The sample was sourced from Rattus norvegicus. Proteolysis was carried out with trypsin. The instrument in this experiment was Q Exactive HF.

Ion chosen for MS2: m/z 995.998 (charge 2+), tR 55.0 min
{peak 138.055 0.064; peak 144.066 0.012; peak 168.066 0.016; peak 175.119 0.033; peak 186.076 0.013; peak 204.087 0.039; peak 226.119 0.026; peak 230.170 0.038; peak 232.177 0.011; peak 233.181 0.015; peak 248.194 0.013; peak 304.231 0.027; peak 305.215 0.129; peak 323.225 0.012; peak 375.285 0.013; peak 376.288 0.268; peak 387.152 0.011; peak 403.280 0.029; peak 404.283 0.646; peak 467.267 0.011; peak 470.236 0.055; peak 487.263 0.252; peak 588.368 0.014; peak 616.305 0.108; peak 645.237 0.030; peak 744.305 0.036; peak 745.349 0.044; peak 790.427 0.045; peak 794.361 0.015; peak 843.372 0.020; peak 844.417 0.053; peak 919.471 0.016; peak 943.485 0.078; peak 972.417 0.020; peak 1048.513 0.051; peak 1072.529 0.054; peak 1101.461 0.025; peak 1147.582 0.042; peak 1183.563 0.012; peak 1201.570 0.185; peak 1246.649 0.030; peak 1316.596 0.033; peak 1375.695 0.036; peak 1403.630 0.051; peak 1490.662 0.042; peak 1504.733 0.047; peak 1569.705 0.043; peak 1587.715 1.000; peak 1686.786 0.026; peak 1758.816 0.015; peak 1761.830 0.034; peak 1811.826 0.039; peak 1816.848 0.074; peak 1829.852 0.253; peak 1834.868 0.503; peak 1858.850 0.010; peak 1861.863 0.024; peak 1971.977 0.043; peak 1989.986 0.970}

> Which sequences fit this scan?
  (+304.21)-VPSSDEEVVEEPQSR (prob. 99%)

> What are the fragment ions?
y14: 1587.715
b1: 404.283
a1: 376.288
y4: 487.263
y10: 1201.570
cleaved tag: 305.215
y5: 616.305
y8: 943.485
y4-NH3: 470.236
y9: 1072.529
y7: 844.417
y12: 1403.630
b7: 1048.513
b11: 1504.733
b5: 790.427
y6: 745.349
y14-H2O: 1569.705
y13: 1490.662
b8: 1147.582
b10: 1375.695
y1: 175.119
y11: 1316.596
b9: 1246.649
PSSDEE internal: 645.237
PQ internal: 226.119
b6: 919.471
y14^2: 794.361
b3: 588.368
y10-H2O: 1183.563
PSSD internal: 387.152

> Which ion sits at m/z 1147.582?
At m/z 1147.582 the ion is b8, which denotes the first 8 residues (VPSSDEEV), charge 1+.

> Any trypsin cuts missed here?
None present.

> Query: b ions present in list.
b1, b3, b5, b6, b7, b8, b9, b10 and b11.

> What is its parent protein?
Tankyrase 1 binding protein 1 (Tnks1bp1, D3ZF26), residues 1594 to 1608.